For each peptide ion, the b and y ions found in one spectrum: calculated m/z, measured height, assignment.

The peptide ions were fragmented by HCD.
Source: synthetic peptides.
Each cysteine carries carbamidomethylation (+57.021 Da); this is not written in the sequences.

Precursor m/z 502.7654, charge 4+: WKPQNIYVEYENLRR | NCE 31
847.436 | 5 "y13²⁺"; 798.910 | 2 "y12²⁺"; 767.420 | 3 "b6"; 734.881 | 6 "y11²⁺"; 677.859 | 7 "y10²⁺"; 654.336 | 9 "b5"; 621.317 | 100 "y9²⁺"; 607.992 | 11 "y14³⁺"; 565.293 | 7 "y13³⁺"; 558.347 | 1 "y4"
540.293 | 35 "b4"; 539.786 | 63 "y8²⁺"; 490.251 | 29 "y7²⁺"; 425.730 | 15 "y6²⁺"; 384.214 | 1 "b6²⁺"; 360.193 | 1 "y8³⁺"; 344.198 | 1 "y5²⁺"; 327.672 | 2 "b5²⁺"; 315.182 | 1 "b2"; 279.677 | 3 "y4²⁺"
175.119 | 6 "y1"

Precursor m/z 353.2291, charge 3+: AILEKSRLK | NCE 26
760.468 | 14 "y6"; 631.425 | 29 "y5"; 503.330 | 18 "y4"; 493.821 | 19 "y8²⁺"; 437.279 | 100 "y7²⁺"; 380.737 | 16 "y6²⁺"; 316.216 | 11 "y5²⁺"; 185.128 | 8 "b2"; 147.113 | 2 "y1"

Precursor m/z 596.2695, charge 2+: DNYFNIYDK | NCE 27
962.462 | 75 "y7"; 799.398 | 100 "y6"; 767.336 | 4 "b6"; 654.252 | 2 "b5"; 652.330 | 79 "y5"; 540.209 | 2 "b4"; 538.287 | 23 "y4"; 481.735 | 9 "y7²⁺"; 425.203 | 50 "y3"; 393.140 | 20 "b3"
262.140 | 24 "y2"; 230.077 | 92 "b2"; 147.113 | 12 "y1"

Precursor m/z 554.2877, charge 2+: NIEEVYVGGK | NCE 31
880.441 | 100 "y8"; 751.398 | 27 "y7"; 622.356 | 16 "y6"; 523.287 | 26 "y5"; 486.219 | 3 "b4"; 360.224 | 21 "y4"; 357.177 | 6 "b3"; 261.156 | 27 "y3"; 228.134 | 22 "b2"; 204.134 | 3 "y2"
147.113 | 3 "y1"

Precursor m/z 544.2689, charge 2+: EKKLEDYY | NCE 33
906.457 | 16 "b7"; 830.393 | 11 "y6"; 743.393 | 14 "b6"; 628.366 | 7 "b5"; 499.324 | 5 "b4"; 479.748 | 2 "y7²⁺"; 372.200 | 2 "b6²⁺"; 345.145 | 22 "y2"; 258.145 | 3 "b2"; 182.081 | 100 "y1"

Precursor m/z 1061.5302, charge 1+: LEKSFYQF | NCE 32
896.451 | 58 "b7"; 819.404 | 77 "y6"; 768.393 | 73 "b6"; 605.329 | 95 "b5"; 458.261 | 100 "b4"; 457.208 | 21 "y3"; 371.229 | 36 "b3"; 294.145 | 35 "y2"; 243.134 | 27 "b2"

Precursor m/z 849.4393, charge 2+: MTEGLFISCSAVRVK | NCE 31
1566.831 | 2 "y14"; 1465.783 | 10 "y13"; 1452.697 | 3 "b13"; 1336.741 | 16 "y12"; 1279.719 | 8 "y11"; 1166.635 | 80 "y10"; 1019.567 | 60 "y9"; 906.483 | 100 "y8"; 879.428 | 2 "b8"; 819.451 | 21 "y7"
792.396 | 3 "b7"; 783.919 | 13 "y14²⁺"; 776.387 | 1 "b14²⁺"; 733.395 | 20 "y13²⁺"; 726.852 | 2 "b13²⁺"; 679.312 | 11 "b6"; 668.874 | 19 "y12²⁺"; 659.420 | 12 "y6"; 640.363 | 4 "y11²⁺"; 583.821 | 9 "y10²⁺"
572.388 | 5 "y5"; 532.244 | 11 "b5"; 510.287 | 1 "y9²⁺"; 501.351 | 5 "y4"; 453.745 | 2 "y8²⁺"; 419.159 | 16 "b4"; 402.282 | 13 "y3"; 362.138 | 4 "b3"; 246.181 | 3 "y2"; 233.095 | 13 "b2"
147.113 | 3 "y1"

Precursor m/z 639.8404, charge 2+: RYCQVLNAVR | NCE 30
1122.572 | 42 "y9"; 1104.562 | 69 "b9"; 1005.493 | 42 "b8"; 959.509 | 16 "y8"; 934.456 | 23 "b7"; 820.413 | 23 "b6"; 799.478 | 6 "y7"; 707.329 | 31 "b5"; 608.261 | 6 "b4"; 572.352 | 5 "y5"
503.250 | 47 "b8²⁺"; 480.202 | 4 "b3"; 467.732 | 5 "b7²⁺"; 410.710 | 14 "b6²⁺"; 354.168 | 4 "b5²⁺"; 345.224 | 4 "y3"; 274.187 | 6 "y2"; 175.119 | 100 "y1"

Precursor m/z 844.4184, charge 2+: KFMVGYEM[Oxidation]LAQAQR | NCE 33
1559.734 | 16 "y13"; 1412.666 | 36 "y12"; 1314.622 | 4 "b11"; 1281.626 | 38 "y11"; 1186.563 | 4 "b10"; 1182.557 | 100 "y10"; 1125.536 | 20 "y9"; 1115.526 | 4 "b9"; 1002.442 | 4 "b8"; 962.472 | 28 "y8"
855.407 | 8 "b7"; 833.430 | 22 "y7"; 780.371 | 4 "y13²⁺"; 726.364 | 14 "b6"; 706.837 | 2 "y12²⁺"; 686.394 | 26 "y6"; 641.316 | 6 "y11²⁺"; 573.310 | 38 "y5"; 563.301 | 12 "b5"; 506.280 | 46 "b4"
502.273 | 26 "y4"; 407.211 | 48 "b3"; 374.215 | 30 "y3"; 303.178 | 14 "y2"; 276.171 | 32 "b2"; 175.119 | 46 "y1"

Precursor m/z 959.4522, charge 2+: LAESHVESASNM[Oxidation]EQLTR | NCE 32
1517.701 | 6 "y13"; 1380.642 | 54 "y12"; 1281.574 | 100 "y11"; 1152.531 | 54 "y10"; 1065.499 | 27 "y9"; 1011.474 | 6 "b10"; 994.462 | 35 "y8"; 924.442 | 14 "b9"; 907.430 | 16 "y7"; 902.910 | 6 "y16²⁺"
867.392 | 14 "y15²⁺"; 853.405 | 17 "b8"; 802.870 | 17 "y14²⁺"; 766.373 | 52 "b7"; 759.354 | 33 "y13²⁺"; 646.352 | 10 "y5"; 637.330 | 92 "b6"; 538.262 | 89 "b5"; 517.309 | 24 "y4"; 389.251 | 14 "y3"
314.171 | 6 "b3"; 276.167 | 17 "y2"; 185.128 | 24 "b2"; 175.119 | 19 "y1"

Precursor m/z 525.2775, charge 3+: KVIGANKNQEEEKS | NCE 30
991.469 | 3 "y8"; 863.374 | 11 "y7"; 749.331 | 4 "y6"; 734.891 | 4 "b13²⁺"; 723.365 | 39 "y13²⁺"; 711.451 | 5 "b7"; 673.831 | 100 "y12²⁺"; 670.844 | 12 "b12²⁺"; 617.289 | 38 "y11²⁺"; 606.323 | 9 "b11²⁺"
588.778 | 7 "y10²⁺"; 583.356 | 3 "b6"; 553.260 | 4 "y9²⁺"; 492.230 | 5 "y4"; 477.280 | 3 "b9²⁺"; 469.313 | 3 "b5"; 432.191 | 3 "y7²⁺"; 413.251 | 3 "b8²⁺"; 363.187 | 7 "y3"; 341.255 | 9 "b3"
234.145 | 13 "y2"; 228.171 | 11 "b2"; 106.050 | 5 "y1"

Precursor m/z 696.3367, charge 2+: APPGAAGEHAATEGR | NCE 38
1223.576 | 100 "y13"; 1126.524 | 21 "y12"; 1069.502 | 6 "y11"; 998.465 | 20 "y10"; 927.428 | 22 "y9"; 870.406 | 5 "y8"; 741.364 | 22 "y7"; 660.818 | 63 "y14²⁺"; 612.292 | 47 "y13²⁺"; 604.305 | 12 "y6"
563.765 | 7 "y12²⁺"; 535.255 | 4 "y11²⁺"; 533.268 | 9 "y5"; 499.736 | 2 "y10²⁺"; 462.231 | 5 "y4"; 394.208 | 5 "b5"; 371.186 | 2 "y7²⁺"; 361.183 | 2 "y3"; 323.171 | 6 "b4"; 266.150 | 2 "b3"
232.140 | 15 "y2"; 175.119 | 2 "y1"; 169.097 | 27 "b2"

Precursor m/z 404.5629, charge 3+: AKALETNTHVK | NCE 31
829.441 | 46 "b8"; 828.421 | 100 "y7"; 699.378 | 96 "y6"; 614.351 | 9 "b6"; 598.331 | 55 "y5"; 513.303 | 22 "b5"; 506.775 | 29 "y9²⁺"; 484.288 | 47 "y4"; 483.754 | 10 "b9²⁺"; 471.256 | 18 "y8²⁺"
415.224 | 20 "b8²⁺"; 384.261 | 16 "b4"; 383.240 | 34 "y3"; 350.193 | 13 "y6²⁺"; 271.176 | 17 "b3"; 246.181 | 31 "y2"; 242.648 | 7 "y4²⁺"; 200.139 | 52 "b2"; 147.113 | 63 "y1"